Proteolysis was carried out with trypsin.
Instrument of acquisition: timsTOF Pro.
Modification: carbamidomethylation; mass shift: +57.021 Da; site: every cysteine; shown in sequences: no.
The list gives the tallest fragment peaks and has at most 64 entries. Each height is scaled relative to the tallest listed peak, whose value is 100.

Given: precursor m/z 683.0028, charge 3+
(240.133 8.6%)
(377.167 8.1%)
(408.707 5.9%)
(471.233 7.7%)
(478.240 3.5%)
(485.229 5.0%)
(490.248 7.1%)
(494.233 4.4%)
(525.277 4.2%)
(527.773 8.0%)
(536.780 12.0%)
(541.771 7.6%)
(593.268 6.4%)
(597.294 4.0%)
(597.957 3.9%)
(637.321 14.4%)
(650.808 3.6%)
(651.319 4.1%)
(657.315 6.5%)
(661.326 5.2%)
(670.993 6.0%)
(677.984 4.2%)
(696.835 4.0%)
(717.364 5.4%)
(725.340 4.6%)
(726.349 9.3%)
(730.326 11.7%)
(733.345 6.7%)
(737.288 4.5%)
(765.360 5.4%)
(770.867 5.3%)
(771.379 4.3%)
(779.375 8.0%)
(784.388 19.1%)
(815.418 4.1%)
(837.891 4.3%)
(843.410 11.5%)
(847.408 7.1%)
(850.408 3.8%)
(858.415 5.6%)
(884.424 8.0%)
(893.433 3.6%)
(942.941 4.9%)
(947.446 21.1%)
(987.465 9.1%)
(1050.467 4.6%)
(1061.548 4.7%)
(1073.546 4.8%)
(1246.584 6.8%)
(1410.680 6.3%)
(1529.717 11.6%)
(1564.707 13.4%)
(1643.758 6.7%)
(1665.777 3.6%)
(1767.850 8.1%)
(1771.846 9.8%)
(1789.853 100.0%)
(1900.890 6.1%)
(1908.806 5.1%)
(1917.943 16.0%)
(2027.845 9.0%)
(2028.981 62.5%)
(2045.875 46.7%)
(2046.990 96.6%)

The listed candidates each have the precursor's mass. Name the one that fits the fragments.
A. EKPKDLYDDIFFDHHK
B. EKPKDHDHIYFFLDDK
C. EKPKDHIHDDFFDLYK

Choice B (EKPKDHDHIYFFLDDK).

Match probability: 99%
Peak annotations:
b2-H2O	240.13
y3	377.17
int(PKDH)	478.24
b8-H2O++	485.23
y4	490.25
b8++	494.23
b9-H2O++	541.77
int(PKDHD)	593.27
y5	637.32
b11-H2O++	696.84
b6-H2O	717.36
y11++	725.34
int(PKDHDH)	730.33
b12-NH3++	770.87
b12++	779.38
y6	784.39
y13-H2O++	837.89
b7	850.41
b14-H2O++	884.42
b14++	893.43
y7	947.45
b8	987.47
b10-NH3	1246.58
b11	1410.68
y12	1564.71
b14-H2O	1767.85
y14-H2O	1771.85
y14	1789.85
b15	1900.89
y15	1917.94
precursor	2046.99